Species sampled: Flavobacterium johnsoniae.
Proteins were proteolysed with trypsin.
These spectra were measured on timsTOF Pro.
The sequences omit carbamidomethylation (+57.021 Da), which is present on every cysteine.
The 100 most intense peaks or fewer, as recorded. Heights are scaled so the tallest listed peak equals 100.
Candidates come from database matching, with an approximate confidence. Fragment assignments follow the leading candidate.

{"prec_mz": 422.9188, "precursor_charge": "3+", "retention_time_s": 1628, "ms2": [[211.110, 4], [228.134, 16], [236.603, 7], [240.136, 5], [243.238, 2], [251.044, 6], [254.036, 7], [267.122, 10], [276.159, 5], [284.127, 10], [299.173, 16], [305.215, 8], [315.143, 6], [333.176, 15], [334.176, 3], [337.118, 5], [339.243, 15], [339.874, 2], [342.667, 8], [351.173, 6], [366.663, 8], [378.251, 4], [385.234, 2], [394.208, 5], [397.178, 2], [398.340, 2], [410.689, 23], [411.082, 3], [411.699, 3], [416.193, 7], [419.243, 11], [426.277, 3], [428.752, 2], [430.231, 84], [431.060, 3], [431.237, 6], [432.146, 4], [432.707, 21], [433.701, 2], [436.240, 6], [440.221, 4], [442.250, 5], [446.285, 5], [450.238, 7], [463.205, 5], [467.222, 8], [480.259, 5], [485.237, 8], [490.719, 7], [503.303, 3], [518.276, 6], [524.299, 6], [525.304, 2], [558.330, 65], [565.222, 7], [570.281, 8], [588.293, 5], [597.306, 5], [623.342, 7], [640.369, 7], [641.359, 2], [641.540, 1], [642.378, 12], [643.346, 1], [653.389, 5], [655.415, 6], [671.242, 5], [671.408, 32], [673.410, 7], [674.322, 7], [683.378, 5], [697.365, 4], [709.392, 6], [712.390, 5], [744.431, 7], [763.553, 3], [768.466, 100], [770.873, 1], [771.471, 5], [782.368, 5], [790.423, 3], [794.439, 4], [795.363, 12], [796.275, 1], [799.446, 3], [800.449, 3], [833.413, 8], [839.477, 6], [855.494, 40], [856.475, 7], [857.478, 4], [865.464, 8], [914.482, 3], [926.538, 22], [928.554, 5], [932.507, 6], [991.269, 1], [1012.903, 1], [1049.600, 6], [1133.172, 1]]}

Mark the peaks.
211.11 b2-NH3 | 228.13 b2 | 276.16 y2 | 284.13 int PGE | 299.17 int NLA | 333.18 y3 | 334.18 y3 isotope | 339.24 int PLK | 419.24 y8-H2O++ | 430.23 y4 | 431.24 y4 isotope | 558.33 y5 | 653.39 y6-H2O | 671.41 y6 | 768.47 y7 | 855.49 y8 | 926.54 y9

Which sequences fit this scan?
INLASPLKPGEK
Confidence in the match: almost certain, 99%
Lower-ranked matches: none

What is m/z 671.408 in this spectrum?
The annotation at m/z 671.408 is y6, which stands for the last 6 residues (LKPGEK), charge 1+.